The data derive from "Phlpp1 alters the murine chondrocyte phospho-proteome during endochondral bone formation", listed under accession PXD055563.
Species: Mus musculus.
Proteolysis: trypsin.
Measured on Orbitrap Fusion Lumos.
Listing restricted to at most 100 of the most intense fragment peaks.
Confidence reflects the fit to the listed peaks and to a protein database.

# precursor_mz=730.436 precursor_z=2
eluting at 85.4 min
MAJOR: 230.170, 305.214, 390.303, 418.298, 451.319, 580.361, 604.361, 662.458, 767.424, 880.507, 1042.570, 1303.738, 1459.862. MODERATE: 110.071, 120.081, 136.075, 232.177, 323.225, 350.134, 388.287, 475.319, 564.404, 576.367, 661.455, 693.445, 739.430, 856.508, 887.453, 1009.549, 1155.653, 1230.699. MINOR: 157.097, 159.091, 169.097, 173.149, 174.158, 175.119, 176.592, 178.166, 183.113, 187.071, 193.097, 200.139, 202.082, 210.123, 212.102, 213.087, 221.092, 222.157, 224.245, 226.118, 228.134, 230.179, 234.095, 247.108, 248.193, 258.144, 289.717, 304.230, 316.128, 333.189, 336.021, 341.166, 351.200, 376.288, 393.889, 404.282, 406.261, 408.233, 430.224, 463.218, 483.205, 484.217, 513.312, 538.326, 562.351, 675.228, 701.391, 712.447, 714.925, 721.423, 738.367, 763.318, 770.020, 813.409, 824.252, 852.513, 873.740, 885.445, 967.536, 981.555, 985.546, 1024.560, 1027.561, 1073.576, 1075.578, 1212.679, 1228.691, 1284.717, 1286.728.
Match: [TMTpro]-IGEYLEK[TMTpro]
ID confidence: 0.99
Modified residues: a TMTpro tag on the N-terminus and a TMTpro tag on K7; Formula: C55[13C]14H112N10[15N]4O19; Calculated monoisotopic mass: 1458.8579 Da; Backbone bonds with an ion: 6 of 6; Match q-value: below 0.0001; From protein: Cullin-associated NEDD8-dissociated protein 1 (Cand1, Q6ZQ38); Protein positions: 249-255; Species: Mus musculus
Ions assigned: {"136.075": "Y immonium", "187.071": "internal-GE", "305.214": "cleaved tag", "350.134": "internal-GEY", "390.303": "a1", "418.298": "b1", "451.319": "y1", "463.218": "internal-GEYL", "475.319": "b2", "562.351": "y2-18", "576.367": "a3", "580.361": "y2", "604.361": "b3", "693.445": "y3", "721.423": "p-18^2+", "739.430": "a4", "767.424": "b4", "852.513": "a5", "856.508": "y4", "880.507": "b5", "967.536": "y5-18", "981.555": "a6", "985.546": "y5", "1009.549": "b6", "1024.560": "y6-18", "1042.570": "y6", "1459.862": "p"}